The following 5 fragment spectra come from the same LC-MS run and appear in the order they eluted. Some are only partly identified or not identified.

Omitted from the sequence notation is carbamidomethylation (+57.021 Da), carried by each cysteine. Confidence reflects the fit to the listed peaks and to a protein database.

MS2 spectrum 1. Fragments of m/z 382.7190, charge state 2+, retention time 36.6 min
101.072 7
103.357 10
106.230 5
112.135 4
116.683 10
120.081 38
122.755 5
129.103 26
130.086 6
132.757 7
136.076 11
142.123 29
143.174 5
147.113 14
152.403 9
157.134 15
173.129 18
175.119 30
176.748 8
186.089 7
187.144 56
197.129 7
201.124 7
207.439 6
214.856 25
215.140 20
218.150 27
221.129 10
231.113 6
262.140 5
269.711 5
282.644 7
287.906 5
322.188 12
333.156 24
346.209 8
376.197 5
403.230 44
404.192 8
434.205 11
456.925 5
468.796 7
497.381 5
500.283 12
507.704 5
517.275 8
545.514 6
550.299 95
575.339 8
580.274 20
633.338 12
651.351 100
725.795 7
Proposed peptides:
1) ITFGQAK | 98%
Modified residues: none; Calculated monoisotopic mass: 763.4228 Da; Matched intensity: 61%
Labelled peaks: 101.07 immonium Q, 120.08 immonium F, 129.10 y1-H2O, 130.09 y1-NH3, 147.11 y1, 186.09 internal GQ, 187.14 a2, 197.13 b2-H2O, 201.12 y2-NH3, 215.14 b2, 218.15 y2, 333.16 internal FGQ, 346.21 y3, 403.23 y4, 404.19 internal FGQA, 434.21 internal TFGQ, 550.30 y5, 633.34 y6-H2O, 651.35 y6

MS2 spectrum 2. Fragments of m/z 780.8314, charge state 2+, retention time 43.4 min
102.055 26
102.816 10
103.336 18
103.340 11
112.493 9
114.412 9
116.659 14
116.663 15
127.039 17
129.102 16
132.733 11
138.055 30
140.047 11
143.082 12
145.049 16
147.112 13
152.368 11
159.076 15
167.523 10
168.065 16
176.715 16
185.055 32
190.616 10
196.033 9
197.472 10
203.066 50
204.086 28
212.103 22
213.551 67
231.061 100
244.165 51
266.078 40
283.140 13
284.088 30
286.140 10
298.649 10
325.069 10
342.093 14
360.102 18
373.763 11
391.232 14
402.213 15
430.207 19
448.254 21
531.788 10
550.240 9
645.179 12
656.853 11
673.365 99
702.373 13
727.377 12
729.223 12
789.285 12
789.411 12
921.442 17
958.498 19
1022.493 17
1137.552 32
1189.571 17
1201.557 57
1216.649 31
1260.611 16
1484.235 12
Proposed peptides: none found

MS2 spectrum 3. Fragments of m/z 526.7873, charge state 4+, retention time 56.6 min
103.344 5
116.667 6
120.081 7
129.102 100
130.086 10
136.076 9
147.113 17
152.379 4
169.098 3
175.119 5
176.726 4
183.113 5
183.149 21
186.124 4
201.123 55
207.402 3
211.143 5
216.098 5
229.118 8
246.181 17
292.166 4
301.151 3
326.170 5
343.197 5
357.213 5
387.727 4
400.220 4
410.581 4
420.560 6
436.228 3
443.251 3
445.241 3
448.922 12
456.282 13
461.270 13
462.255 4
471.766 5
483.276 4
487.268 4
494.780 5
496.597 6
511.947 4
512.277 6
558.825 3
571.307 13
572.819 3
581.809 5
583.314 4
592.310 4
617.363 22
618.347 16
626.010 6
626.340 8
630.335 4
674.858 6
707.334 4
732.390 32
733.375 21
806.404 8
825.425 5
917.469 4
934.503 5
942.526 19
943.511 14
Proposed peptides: not identified

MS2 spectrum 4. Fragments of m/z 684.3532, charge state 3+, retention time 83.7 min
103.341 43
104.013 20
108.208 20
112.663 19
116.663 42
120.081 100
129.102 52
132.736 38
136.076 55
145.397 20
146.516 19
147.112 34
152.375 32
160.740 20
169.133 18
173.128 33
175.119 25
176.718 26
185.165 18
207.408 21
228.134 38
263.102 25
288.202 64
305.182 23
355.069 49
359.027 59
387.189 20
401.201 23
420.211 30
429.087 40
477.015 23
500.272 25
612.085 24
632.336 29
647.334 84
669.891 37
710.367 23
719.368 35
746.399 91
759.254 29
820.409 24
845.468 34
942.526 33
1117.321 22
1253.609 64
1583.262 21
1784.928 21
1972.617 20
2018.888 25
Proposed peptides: unassigned

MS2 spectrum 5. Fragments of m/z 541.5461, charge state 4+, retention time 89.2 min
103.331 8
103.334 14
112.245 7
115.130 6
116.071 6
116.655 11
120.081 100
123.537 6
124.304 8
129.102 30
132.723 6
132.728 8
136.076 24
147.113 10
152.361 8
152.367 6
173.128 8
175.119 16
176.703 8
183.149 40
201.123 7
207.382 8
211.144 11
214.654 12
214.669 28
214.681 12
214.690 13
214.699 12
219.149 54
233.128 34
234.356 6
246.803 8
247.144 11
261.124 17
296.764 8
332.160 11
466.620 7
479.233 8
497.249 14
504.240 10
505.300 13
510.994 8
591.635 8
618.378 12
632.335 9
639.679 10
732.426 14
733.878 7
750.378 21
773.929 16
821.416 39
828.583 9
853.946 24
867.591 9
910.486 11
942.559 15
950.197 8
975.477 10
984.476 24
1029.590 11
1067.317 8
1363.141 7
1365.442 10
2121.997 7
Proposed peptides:
1) VFPLCGGKFQSPINIETKK | 99%
Modified residues: only the fixed ones; Calculated monoisotopic mass: 2162.1558 Da; Matched intensity: 40%
Labelled peaks: 120.08 immonium F, 129.10 y1-H2O, 147.11 y1, 219.15 a2, 247.14 b2, 505.30 y4, 618.38 y5, 639.68 y17+++, 732.43 y6, 773.93 y14++, 821.42 b15-NH3++, 853.95 y15++, 910.49 y16++, 942.56 y8, 1029.59 y9

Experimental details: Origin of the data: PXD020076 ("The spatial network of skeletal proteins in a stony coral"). The sample material stems from Stylophora pistillata. The study maps spatial protein–protein interactions among the organic matrix proteins embedded in the skeleton of the stony coral Stylophora pistillata. Cleaned, powdered skeleton was chemically cross-linked with BS3, then decalcified in EDTA, giving EDTA-soluble and EDTA-insoluble protein fractions. Cross-linked peptides were identified by tandem mass spectrometry to build interaction networks. Conditions of this sample: material: skeleton (cleaned skeletal powder); treatment: BS3 cross-linking; extract: EDTA-soluble skeletal organic matrix. Peptides were generated by digestion with trypsin. Mass spectrometer used: Q Exactive HF.